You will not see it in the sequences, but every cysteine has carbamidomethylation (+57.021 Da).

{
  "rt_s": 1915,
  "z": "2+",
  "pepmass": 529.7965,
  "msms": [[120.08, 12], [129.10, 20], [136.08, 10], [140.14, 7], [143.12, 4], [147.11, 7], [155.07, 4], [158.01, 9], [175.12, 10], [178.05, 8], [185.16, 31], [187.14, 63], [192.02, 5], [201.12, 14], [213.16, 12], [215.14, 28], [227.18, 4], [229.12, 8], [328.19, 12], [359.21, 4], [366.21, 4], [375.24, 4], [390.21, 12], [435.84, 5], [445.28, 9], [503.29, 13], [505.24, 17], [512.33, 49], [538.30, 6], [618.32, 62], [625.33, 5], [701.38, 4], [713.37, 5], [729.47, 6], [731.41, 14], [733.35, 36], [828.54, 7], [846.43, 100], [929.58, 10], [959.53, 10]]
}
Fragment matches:
175.12,y1 +R
503.29,y5
618.32,y6 +N[Deamidated]
731.41,y7 +L
366.21,y7++
846.43,y8 +D
959.53,y9 +L
213.16,b2 +VL
328.19,b3 +D
538.30,b5-H2O
185.16,a2
187.14,int(TL-CO)
201.12,int(LD-CO)
215.14,int(TL)
229.12,int(LD)
Best candidate: VLDLN[Deamidated]GGTLR
Probability: 0.99
Formula: C45H79N13O16 | Theoretical neutral mass: 1057.5768 Da | Precursor mass error: +1.6 ppm | Order taken from the database: G6-L9

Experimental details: Proteolytic enzyme: trypsin. Mass spectrometer: LTQ Orbitrap Elite. Fragmentation method: HCD.